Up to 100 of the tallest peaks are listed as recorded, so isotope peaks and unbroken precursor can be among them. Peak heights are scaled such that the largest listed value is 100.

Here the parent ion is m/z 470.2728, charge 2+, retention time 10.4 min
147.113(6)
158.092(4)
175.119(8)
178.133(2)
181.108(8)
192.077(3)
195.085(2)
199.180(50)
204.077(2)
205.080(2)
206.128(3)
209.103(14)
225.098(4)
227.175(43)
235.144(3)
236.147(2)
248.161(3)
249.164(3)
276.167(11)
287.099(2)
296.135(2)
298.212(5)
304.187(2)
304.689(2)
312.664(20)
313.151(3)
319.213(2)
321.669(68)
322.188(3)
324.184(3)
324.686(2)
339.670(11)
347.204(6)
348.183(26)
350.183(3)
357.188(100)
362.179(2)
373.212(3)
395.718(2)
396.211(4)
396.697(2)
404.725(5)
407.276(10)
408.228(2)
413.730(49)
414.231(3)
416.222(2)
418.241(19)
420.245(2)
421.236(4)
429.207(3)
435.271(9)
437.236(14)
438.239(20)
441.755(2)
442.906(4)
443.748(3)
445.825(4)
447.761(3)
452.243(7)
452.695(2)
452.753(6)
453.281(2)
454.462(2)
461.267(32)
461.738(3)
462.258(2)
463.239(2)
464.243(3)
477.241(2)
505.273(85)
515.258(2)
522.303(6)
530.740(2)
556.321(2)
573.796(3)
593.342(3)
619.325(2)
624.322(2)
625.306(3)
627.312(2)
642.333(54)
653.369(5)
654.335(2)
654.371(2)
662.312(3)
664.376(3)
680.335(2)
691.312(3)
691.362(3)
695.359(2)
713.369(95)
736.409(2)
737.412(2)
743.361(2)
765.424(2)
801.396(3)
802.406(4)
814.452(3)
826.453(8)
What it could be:
1. LLAHSAATR - near certain, 99%
PTMs: none | Formula: C40H70N14O12 | Theoretical neutral mass: 938.5298 Da | Mass error: +1.4 ppm | Bonds covered: 8 of 8 | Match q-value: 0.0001 | Source protein: CID domain-containing protein (TGME49_272760, S8EYU4) | Residues: 414-422 | Organism: Toxoplasma gondii | Neutral mass: 938.531 Da | Order taken from the database: none
Fragment assignments: y1 (175.119); y2 (276.167); y3 (347.204); y4 (418.241); y5 (505.273); y6 (642.333); y6²⁺ (321.669); y7 (713.369); y7²⁺ (357.188); y8 (826.453); y8²⁺ (413.730); b2 (227.175); b3 (298.212); b4 (435.271); b5 (522.303); b6 (593.342); b7 (664.376); b8 (765.424); y1-NH3 (158.092); y6-H2O (624.322); y6-NH3 (625.306); y6-H2O²⁺ (312.664); y7-H2O (695.359); y7-H2O²⁺ (348.183); y8-H2O²⁺ (404.725); a2 (199.180); a4 (407.276); prec-H2O²⁺ (461.267); int AH-CO (181.108); int AH (209.103); int HS (225.098); int AHS (296.135); int LAH (322.188); y8²⁺ M+1 (414.231)

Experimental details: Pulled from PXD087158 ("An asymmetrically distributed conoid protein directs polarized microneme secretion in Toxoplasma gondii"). In terms of species, the sample is from Toxoplasma gondii ME49. Protein cleavage by trypsin.